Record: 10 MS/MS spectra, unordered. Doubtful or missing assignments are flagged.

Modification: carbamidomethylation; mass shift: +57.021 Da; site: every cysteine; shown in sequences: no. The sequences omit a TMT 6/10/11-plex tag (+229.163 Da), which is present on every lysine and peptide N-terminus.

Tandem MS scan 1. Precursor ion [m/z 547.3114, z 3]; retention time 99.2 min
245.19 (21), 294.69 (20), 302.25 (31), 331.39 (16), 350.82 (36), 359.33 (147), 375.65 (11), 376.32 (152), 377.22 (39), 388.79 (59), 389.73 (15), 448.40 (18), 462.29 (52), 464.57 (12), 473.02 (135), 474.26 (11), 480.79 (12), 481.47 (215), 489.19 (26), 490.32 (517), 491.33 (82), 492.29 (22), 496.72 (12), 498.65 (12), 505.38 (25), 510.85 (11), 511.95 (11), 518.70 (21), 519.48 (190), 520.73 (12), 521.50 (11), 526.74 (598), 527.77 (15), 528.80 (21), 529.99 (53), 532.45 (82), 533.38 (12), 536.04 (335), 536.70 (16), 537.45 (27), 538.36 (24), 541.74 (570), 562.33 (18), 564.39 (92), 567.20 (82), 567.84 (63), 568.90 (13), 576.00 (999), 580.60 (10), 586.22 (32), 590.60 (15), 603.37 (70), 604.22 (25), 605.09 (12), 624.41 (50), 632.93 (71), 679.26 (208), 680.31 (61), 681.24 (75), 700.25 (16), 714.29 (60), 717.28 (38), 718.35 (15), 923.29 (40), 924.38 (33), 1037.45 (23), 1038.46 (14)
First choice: QSSFPFNLNK
Confidence in the match: confident
Competing matches: n/a
Modifications: only the fixed ones | Molecular formula: C70[13C]8H120N16[15N]2O20 | Calculated monoisotopic mass: 1638.9135 Da | Bonds covered: 7 of 9 | Source protein: Serine/threonine-protein phosphatase 2A 56 kDa regulatory subunit (Ppp2r5d, Q7TNL5) | Residues: 80-89 | Precursor neutral mass: 1638.912 Da
Fragment assignments: [(376.32, "y1"), (490.32, "y2"), (603.37, "y3"), (302.25, "y3(2+)"), (481.47, "y6(2+)"), (532.45, "b3"), (679.26, "b4"), (388.79, "b5(2+)"), (462.29, "b6(2+)"), (1037.45, "b7"), (519.48, "b7(2+)"), (576.00, "b8(2+)"), (473.02, "y6-NH3(2+)"), (359.33, "y4(2+) or y1-NH3"), (567.20, "b8-H2O(2+) or b8-NH3(2+)"), (377.22, "y1 isotope"), (491.33, "y2 isotope"), (533.38, "b3 isotope"), (604.22, "y3 isotope"), (680.31, "b4 isotope"), (1038.46, "b7 isotope")]

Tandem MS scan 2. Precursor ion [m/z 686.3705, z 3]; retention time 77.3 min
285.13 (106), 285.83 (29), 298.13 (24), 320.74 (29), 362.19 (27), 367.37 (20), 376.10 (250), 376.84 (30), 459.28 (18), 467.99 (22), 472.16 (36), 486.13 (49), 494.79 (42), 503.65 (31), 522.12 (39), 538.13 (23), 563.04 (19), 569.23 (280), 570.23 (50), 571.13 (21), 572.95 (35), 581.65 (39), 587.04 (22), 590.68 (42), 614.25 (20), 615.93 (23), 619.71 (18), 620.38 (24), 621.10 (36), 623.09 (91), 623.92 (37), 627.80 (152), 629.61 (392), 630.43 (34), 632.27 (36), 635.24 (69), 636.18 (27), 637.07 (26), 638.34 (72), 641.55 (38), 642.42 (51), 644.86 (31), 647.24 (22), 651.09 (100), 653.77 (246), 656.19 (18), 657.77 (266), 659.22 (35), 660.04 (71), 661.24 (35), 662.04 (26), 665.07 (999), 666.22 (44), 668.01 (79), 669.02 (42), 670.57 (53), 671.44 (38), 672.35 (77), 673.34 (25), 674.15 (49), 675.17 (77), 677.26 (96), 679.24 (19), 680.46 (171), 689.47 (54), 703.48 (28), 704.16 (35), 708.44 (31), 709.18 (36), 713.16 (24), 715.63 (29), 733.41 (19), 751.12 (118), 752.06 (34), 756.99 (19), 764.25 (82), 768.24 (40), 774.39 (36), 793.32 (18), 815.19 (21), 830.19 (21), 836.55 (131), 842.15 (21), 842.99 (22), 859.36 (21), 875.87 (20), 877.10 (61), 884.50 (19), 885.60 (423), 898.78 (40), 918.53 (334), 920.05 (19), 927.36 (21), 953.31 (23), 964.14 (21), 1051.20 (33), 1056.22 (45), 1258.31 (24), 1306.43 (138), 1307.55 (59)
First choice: QQHQPSASSILESLFR
Confidence in the match: confident
Competing matches: n/a
Modifications: only the fixed ones | Molecular formula: C87[13C]4H146N25[15N]O28 | Calculated monoisotopic mass: 2056.0904 Da | Bonds covered: 7 of 15 | Source protein: Ubiquitin carboxyl-terminal hydrolase 24 (Usp24, B1AY13) | Residues: 1145-1160 | Precursor neutral mass: 2056.090 Da
Fragment assignments: [(522.12, "y4"), (651.09, "y5"), (764.25, "y6"), (1306.43, "y12"), (653.77, "y12(2+)"), (486.13, "b2"), (623.09, "b3"), (751.12, "b4"), (376.10, "b4(2+)"), (590.68, "b9(2+)"), (647.24, "b10(2+)"), (768.24, "b12(2+)"), (830.19, "b5-H2O"), (680.46, "parent-H2O(3+)"), (623.92, "b3 isotope"), (752.06, "b4 isotope"), (1307.55, "y12 isotope")]

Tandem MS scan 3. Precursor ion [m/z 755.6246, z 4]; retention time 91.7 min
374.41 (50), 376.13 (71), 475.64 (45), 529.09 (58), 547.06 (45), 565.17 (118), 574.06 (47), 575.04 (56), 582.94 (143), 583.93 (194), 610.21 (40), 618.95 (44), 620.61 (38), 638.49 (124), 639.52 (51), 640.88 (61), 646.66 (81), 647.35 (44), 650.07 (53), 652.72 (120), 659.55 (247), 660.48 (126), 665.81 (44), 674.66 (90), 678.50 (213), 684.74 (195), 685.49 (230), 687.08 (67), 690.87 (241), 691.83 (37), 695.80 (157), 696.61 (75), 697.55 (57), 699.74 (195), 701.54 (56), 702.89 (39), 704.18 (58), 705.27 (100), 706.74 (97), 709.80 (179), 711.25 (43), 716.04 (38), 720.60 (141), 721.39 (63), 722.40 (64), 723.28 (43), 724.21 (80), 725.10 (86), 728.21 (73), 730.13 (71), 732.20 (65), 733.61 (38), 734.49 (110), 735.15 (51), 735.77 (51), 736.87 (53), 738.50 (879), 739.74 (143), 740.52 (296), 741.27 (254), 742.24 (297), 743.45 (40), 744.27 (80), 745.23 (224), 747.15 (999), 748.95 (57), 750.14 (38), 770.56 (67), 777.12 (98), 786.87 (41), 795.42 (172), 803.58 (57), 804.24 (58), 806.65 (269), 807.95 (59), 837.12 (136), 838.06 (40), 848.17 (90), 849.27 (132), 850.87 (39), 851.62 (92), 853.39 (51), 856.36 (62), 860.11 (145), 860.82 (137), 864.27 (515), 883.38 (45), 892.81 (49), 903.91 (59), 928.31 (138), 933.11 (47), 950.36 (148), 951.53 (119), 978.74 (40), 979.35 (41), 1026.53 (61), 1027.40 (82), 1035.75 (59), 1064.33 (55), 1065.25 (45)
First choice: EYSDLLNTQDMYNDDLIHFSK
Confidence in the match: confident
Competing matches: n/a
Modifications: only the fixed ones | Molecular formula: C128[13C]8H205N29[15N]2O44S | Calculated monoisotopic mass: 3018.4686 Da | Bonds covered: 11 of 20 | Source protein: Amyloid-beta A4 precursor protein-binding family A member 1 (Apba1, B2RUJ5) | Residues: 635-655 | Precursor neutral mass: 3018.469 Da
Fragment assignments: [(376.13, "y1"), (610.21, "y3"), (747.15, "y4"), (806.65, "y11(2+)"), (864.27, "y12(2+)"), (928.31, "y13(2+)"), (652.72, "y14(3+)"), (724.21, "b4"), (837.12, "b5"), (950.36, "b6"), (1064.33, "b7"), (851.62, "b12(2+)"), (695.80, "b10-H2O(2+)"), (838.06, "b5 isotope"), (1065.25, "b7 isotope")]

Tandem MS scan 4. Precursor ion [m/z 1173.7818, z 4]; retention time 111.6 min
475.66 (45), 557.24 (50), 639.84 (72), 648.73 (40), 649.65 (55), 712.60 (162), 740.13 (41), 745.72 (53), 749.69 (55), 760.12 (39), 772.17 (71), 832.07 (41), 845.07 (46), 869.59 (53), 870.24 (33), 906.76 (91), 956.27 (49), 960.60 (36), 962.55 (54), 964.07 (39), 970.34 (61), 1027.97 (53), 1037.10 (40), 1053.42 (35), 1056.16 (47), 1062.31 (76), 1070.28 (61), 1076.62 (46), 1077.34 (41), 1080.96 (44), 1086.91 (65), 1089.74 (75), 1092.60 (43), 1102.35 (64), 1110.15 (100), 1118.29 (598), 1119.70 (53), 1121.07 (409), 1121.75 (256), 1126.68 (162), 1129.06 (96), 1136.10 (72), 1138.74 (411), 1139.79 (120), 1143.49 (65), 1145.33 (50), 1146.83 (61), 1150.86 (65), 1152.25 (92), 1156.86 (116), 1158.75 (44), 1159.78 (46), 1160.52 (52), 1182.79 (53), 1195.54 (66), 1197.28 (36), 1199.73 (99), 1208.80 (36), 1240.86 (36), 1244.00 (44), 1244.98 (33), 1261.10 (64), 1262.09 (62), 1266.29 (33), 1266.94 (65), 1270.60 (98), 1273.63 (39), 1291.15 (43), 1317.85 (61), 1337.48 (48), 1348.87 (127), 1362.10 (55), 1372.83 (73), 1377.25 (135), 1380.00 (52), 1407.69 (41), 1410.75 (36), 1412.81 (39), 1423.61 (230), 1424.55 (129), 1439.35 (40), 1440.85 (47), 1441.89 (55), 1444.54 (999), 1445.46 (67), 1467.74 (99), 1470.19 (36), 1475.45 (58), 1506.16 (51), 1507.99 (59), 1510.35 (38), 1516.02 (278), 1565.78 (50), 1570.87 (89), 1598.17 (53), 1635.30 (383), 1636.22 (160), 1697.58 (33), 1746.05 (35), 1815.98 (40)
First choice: SFRPLLGLPDADDDAFEEYSADVEEEEPEADHPQMGVSQQ
Confidence in the match: probable
Competing matches: n/a
Modifications: only the fixed ones | Molecular formula: C199[13C]4H300N49[15N]O76S | Calculated monoisotopic mass: 4691.0972 Da | Bonds covered: 12 of 39 | Source protein: Maturin (Mturn, Q8CGA4) | Residues: 92-131 | Precursor neutral mass: 4691.098 Da
Fragment assignments: [(1126.68, "y10"), (1423.61, "y13"), (712.60, "y13(2+)"), (1156.86, "y21(2+)"), (906.76, "b15(2+)"), (1270.60, "b21(2+)"), (1377.25, "b23(2+)"), (1441.89, "b24(2+)"), (1506.16, "b25(2+)"), (1570.87, "b26(2+)"), (1635.30, "b27(2+)"), (1348.87, "b34(3+)"), (1444.54, "b37(3+)"), (1516.02, "b39(3+)"), (1424.55, "y13 isotope")]

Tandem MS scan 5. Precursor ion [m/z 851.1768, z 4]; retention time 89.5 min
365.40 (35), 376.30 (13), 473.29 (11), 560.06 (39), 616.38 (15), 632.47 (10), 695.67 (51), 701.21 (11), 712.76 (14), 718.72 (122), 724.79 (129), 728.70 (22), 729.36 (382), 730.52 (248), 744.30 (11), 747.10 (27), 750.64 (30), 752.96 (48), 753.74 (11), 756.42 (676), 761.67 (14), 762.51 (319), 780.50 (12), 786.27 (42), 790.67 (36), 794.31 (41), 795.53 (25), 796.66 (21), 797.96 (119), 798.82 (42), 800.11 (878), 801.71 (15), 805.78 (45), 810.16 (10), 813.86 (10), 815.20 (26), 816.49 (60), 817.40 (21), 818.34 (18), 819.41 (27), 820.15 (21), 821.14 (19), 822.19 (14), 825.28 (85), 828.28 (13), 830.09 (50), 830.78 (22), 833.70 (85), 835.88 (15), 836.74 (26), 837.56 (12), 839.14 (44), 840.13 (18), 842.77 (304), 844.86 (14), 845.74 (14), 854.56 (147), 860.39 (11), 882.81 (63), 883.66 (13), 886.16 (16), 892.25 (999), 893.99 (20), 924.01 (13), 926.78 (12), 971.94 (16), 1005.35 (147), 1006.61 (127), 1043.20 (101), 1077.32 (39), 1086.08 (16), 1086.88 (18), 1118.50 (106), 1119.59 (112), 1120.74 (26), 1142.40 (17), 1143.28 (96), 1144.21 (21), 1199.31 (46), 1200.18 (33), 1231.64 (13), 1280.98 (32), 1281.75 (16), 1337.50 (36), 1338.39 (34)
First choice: KHSFEECCTSSSGQSIIYIPQDITR
Confidence in the match: confident
Competing matches: n/a
Modifications: only the fixed ones | Molecular formula: C140[13C]8H235N37[15N]2O48S2 | Calculated monoisotopic mass: 3400.6797 Da | Bonds covered: 5 of 24 | Source protein: Inositol polyphosphate-4-phosphatase type I A (Inpp4a, Q9EPW0) | Residues: 387-411 | Precursor neutral mass: 3400.678 Da
Fragment assignments: [(729.36, "y6"), (365.40, "y6(2+)"), (842.77, "y7"), (1118.50, "y9"), (819.41, "b9(2+)"), (762.51, "b16(3+)"), (1199.31, "b17(2+)"), (800.11, "b17(3+)"), (892.25, "b19(3+)"), (825.28, "y7-NH3"), (724.79, "b15(3+) or b2"), (1005.35, "y8 or b22(3+)")]

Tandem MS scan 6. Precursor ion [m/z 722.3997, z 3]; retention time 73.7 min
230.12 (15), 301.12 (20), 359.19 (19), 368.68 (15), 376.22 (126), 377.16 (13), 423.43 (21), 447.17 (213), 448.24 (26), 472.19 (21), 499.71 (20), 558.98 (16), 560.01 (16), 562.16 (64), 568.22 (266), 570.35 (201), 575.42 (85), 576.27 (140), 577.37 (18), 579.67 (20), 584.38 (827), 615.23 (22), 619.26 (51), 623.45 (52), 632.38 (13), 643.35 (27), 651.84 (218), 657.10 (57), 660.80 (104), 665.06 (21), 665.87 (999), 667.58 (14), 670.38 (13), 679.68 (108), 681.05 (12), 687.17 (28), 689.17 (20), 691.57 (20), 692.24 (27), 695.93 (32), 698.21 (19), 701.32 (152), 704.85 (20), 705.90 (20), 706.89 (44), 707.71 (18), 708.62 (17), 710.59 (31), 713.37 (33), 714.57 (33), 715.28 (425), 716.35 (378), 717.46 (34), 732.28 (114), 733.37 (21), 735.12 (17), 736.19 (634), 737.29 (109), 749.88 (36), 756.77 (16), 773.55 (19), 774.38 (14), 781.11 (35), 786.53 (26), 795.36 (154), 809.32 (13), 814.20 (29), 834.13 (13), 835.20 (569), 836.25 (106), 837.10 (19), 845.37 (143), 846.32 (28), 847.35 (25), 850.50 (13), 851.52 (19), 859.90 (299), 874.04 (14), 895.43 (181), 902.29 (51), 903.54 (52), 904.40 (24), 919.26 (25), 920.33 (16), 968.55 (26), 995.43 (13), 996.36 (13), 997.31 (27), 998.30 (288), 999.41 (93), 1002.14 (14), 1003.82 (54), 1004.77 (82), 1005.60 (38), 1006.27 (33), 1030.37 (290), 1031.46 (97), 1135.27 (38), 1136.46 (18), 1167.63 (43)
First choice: ELFLLGQHYVCEAK
Confidence in the match: confident
Competing matches: n/a
Modifications: only the fixed ones | Molecular formula: C94[13C]8H159N21[15N]2O26S | Calculated monoisotopic mass: 2164.1756 Da | Bonds covered: 12 of 13 | Source protein: KIF-binding protein (Kifbp, Q6ZPU9) | Residues: 390-403 | Precursor neutral mass: 2164.177 Da
Fragment assignments: [(376.22, "y1"), (447.17, "y2"), (576.27, "y3"), (736.19, "y4"), (835.20, "y5"), (998.30, "y6"), (499.71, "y6(2+)"), (568.22, "y7(2+)"), (660.80, "y9(2+)"), (472.19, "b2"), (619.26, "b3"), (732.28, "b4"), (845.37, "b5"), (902.29, "b6"), (1030.37, "b7"), (1167.63, "b8"), (584.38, "b8(2+)"), (665.87, "b9(2+)"), (715.28, "b10(2+)"), (795.36, "b11(2+)"), (859.90, "b12(2+)"), (895.43, "b13(2+)"), (651.84, "y9-H2O(2+)"), (575.42, "b8-H2O(2+)"), (377.16, "y1 isotope"), (448.24, "y2 isotope"), (577.37, "y3 isotope"), (733.37, "b4 isotope"), (737.29, "y4 isotope"), (836.25, "y5 isotope"), (846.32, "b5 isotope"), (999.41, "y6 isotope"), (1031.46, "b7 isotope")]

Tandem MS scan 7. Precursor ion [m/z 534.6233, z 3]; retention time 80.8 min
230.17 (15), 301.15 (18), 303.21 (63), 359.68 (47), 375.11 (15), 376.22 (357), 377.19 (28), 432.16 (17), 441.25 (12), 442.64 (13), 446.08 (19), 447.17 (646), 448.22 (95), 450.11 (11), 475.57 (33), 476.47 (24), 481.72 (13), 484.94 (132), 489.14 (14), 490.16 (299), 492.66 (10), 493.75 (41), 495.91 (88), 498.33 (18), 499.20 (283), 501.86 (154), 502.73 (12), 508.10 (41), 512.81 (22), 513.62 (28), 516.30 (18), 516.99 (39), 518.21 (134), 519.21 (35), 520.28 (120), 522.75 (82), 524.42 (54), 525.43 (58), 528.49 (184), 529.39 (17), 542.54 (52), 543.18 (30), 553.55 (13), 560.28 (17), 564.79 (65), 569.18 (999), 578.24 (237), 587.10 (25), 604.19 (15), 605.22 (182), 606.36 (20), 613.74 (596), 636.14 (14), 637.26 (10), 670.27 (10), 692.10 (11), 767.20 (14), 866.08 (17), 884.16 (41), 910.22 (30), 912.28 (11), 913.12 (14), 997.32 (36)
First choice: TIS(ph)DGTISAAK
Confidence in the match: possible
Competing matches: T(ph)ISDGTISAAK, possible
Source protein: Formin-binding protein 1-like (Fnbp1l, Q8K012) | Residues: 293-303 | Precursor neutral mass: 1600.848 Da
Fragment assignments (best match): [(376.22, "y1"), (447.17, "y2"), (518.21, "y3"), (605.22, "y4"), (359.68, "y5(2+)"), (495.91, "y8(2+)"), (884.16, "b6"), (997.32, "b7"), (499.20, "b7(2+)"), (542.54, "b8(2+)"), (578.24, "b9(2+)"), (613.74, "b10(2+)"), (490.16, "b7-H2O(2+)"), (493.75, "b8-H3PO4(2+)"), (569.18, "b9-H2O(2+)"), (564.79, "b10-H3PO4(2+)"), (501.86, "parent-H3PO4(3+)"), (528.49, "parent-H2O(3+)"), (377.19, "y1 isotope"), (448.22, "y2 isotope"), (519.21, "y3 isotope"), (606.36, "y4 isotope")]

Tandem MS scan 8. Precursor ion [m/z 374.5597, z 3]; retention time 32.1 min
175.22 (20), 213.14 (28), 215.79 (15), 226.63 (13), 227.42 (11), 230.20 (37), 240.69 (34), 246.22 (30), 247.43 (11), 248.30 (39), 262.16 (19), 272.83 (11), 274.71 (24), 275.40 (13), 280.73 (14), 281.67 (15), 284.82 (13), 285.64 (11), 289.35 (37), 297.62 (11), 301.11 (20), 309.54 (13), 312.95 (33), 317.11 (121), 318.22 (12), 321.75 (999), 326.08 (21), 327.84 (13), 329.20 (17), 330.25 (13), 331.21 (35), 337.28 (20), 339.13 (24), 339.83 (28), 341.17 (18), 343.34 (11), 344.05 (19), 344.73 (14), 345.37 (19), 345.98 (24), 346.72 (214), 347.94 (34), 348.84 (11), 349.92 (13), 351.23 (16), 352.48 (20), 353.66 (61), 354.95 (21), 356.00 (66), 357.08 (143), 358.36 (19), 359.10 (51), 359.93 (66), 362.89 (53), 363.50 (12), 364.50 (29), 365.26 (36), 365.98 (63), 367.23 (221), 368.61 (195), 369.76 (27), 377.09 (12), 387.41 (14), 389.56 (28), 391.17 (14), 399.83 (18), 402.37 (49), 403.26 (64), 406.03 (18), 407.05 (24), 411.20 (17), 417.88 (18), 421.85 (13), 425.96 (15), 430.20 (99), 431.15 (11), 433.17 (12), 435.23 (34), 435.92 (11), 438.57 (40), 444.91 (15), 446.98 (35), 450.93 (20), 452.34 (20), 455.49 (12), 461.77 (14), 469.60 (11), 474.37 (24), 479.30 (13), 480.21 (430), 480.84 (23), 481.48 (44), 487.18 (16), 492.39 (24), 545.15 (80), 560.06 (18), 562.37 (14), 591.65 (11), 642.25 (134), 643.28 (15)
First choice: HLPDLAAR
Confidence in the match: confident
Competing matches: n/a
Modifications: only the fixed ones | Molecular formula: C47[13C]4H85N14[15N]O13 | Calculated monoisotopic mass: 1120.6556 Da | Bonds covered: 5 of 7 | Source protein: Protein shisa-6 (Shisa6, Q3UH99) | Residues: 356-363 | Precursor neutral mass: 1120.657 Da
Fragment assignments: [(317.11, "y3"), (430.20, "y4"), (545.15, "y5"), (642.25, "y6"), (321.75, "y6(2+)"), (367.23, "b1"), (480.21, "b2"), (346.72, "b4(2+)"), (339.13, "a1"), (368.61, "parent-H2O(3+)"), (431.15, "y4 isotope"), (643.28, "y6 isotope")]

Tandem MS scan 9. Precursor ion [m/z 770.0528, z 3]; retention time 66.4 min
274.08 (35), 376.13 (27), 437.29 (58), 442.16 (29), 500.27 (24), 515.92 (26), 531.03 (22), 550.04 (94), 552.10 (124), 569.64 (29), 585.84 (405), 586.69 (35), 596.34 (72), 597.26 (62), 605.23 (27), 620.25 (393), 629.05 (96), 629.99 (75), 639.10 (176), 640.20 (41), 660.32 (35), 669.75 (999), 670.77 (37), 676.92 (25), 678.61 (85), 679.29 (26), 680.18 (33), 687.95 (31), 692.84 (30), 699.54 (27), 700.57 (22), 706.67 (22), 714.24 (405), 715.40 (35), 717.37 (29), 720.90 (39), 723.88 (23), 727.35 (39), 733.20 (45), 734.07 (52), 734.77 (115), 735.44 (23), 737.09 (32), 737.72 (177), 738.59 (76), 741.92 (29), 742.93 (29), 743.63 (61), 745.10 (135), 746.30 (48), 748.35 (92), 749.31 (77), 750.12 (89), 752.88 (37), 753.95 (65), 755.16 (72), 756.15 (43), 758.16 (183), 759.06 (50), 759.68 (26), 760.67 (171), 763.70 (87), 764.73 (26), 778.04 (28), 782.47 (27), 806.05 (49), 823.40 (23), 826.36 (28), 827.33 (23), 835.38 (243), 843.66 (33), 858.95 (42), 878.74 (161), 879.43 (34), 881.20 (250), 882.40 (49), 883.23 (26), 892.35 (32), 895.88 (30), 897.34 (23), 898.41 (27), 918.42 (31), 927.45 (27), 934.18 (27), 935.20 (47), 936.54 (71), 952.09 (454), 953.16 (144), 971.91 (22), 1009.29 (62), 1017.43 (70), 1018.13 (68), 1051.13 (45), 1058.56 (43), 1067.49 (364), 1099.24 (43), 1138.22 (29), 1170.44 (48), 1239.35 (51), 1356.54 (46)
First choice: LVGMDPEQASVANQSDYVR
Confidence in the match: confident
Competing matches: n/a
Modifications: only the fixed ones | Molecular formula: C95[13C]4H159N26[15N]O34S | Calculated monoisotopic mass: 2307.1368 Da | Bonds covered: 11 of 18 | Source protein: Palmitoyltransferase ZDHHC20 (Zdhhc20, Q5Y5T1) | Residues: 311-329 | Precursor neutral mass: 2307.137 Da
Fragment assignments: [(274.08, "y2"), (552.10, "y4"), (639.10, "y5"), (881.20, "y7"), (952.09, "y8"), (569.64, "y10(2+)"), (605.23, "y11(2+)"), (442.16, "b2"), (745.10, "b5"), (550.04, "b8(2+)"), (1170.44, "b9"), (585.84, "b9(2+)"), (629.05, "b10(2+)"), (1356.54, "b11"), (678.61, "b11(2+)"), (714.24, "b12(2+)"), (835.38, "b14(2+)"), (878.74, "b15(2+)"), (1067.49, "b18(2+)"), (750.12, "y6-NH3"), (935.20, "y8-NH3"), (620.25, "b10-H2O(2+)"), (669.75, "y12(2+) or b11-H2O(2+)"), (640.20, "y5 isotope"), (882.40, "y7 isotope"), (953.16, "y8 isotope")]

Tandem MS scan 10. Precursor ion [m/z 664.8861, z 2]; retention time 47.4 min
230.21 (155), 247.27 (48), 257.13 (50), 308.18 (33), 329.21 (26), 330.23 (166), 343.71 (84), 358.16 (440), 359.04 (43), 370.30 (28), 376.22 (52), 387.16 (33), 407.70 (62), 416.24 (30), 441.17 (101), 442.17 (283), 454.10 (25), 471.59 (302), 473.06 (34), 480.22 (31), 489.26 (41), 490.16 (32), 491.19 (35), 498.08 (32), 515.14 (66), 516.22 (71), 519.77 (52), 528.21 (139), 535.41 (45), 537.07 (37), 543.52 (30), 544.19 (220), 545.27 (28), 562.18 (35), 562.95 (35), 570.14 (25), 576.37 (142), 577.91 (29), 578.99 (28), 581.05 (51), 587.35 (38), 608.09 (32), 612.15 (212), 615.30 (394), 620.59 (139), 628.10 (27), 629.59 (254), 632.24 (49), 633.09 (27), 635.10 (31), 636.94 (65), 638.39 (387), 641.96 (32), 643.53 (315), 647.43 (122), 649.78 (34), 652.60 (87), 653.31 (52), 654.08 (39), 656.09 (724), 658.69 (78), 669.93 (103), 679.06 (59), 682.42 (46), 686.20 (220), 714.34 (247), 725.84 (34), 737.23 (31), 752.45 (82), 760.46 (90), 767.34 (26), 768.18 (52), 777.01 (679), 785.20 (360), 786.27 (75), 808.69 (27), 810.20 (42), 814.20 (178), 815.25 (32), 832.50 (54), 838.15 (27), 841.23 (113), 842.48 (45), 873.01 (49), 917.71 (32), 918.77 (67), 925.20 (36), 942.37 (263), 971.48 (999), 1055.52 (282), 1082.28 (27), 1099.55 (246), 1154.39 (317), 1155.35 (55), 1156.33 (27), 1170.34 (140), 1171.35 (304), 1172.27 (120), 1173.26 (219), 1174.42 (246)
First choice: QWAAQQLVR
Confidence in the match: confident
Competing matches: n/a
Modifications: only the fixed ones | Molecular formula: C57[13C]4H98N17[15N]O15 | Calculated monoisotopic mass: 1327.7564 Da | Bonds covered: 7 of 8 | Source protein: HECT-type E3 ubiquitin transferase (Herc1, E9PZP8) | Residues: 3383-3391 | Precursor neutral mass: 1327.758 Da
Fragment assignments: [(387.16, "y3"), (515.14, "y4"), (643.53, "y5"), (714.34, "y6"), (785.20, "y7"), (971.48, "y8"), (358.16, "b1"), (544.19, "b2"), (615.30, "b3"), (686.20, "b4"), (814.20, "b5"), (942.37, "b6"), (1055.52, "b7"), (257.13, "y2-NH3"), (767.34, "y7-H2O"), (330.23, "a1"), (516.22, "a2"), (587.35, "a3"), (656.09, "parent-H2O(2+)"), (359.04, "b1 isotope"), (545.27, "b2 isotope"), (786.27, "y7 isotope"), (815.25, "b5 isotope")]

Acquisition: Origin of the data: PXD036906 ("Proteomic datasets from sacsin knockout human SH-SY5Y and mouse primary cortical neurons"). The sample material stems from Mus musculus. Enzyme used for proteolysis: trypsin. Fragmentation type: CID. Fragment masses are of low resolution, good to about 0.5 m/z.